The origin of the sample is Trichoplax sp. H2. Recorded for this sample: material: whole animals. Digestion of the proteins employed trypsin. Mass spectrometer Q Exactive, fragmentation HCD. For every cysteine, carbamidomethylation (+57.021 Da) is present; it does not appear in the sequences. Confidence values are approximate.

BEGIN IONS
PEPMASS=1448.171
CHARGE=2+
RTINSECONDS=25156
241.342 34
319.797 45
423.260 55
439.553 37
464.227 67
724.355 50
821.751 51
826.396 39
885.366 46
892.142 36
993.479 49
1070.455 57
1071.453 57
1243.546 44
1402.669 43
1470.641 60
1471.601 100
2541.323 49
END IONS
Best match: (-17.03)-QVVIDGETCVLDILDTAGQEEYSAMR 0.60
Observed mass: 2894.327 Da
Peak identities: 464.227 [y4], 885.366 [y7], 1070.455 [y9], 1470.641 [y13], 423.260 [b4], 724.355 [b7], 1071.453 [y9 isotope]